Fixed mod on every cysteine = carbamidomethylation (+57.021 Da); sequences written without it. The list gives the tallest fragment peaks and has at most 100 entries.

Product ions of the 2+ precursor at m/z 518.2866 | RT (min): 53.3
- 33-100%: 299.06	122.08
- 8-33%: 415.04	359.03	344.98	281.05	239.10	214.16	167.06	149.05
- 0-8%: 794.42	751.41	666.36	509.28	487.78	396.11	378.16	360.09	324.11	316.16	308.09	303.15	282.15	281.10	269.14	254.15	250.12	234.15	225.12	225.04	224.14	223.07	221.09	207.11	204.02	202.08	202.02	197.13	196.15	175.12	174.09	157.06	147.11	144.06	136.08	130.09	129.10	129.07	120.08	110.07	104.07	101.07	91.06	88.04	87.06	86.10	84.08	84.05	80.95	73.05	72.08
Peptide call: QLGAGGFK[Carbamyl]SK
Conf.: 35%
Next best: other (confidence 65%)
Precursor neutral mass: 1034.559 Da
Matched peaks: 84.05 [immonium Q-NH3], 84.08 [immonium K-NH3], 86.10 [immonium L/I], 101.07 [a1], 120.08 [immonium F], 129.10 [y1-H2O], 130.09 [y1-NH3], 147.11 [y1], 214.16 [a2], 224.14 [b2-H2O], 225.12 [b2-NH3], 234.15 [y2], 282.15 [b3-NH3], 509.28 [parent-H2O^2], 666.36 [y6], 794.42 [y8]

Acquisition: Species listed for the study: Ixodes scapularis and Oryctolagus cuniculus. Experimental condition: extract: urea protein extract, trypsin digest. Digestion enzyme: trypsin. The peptides were measured on Q Exactive HF.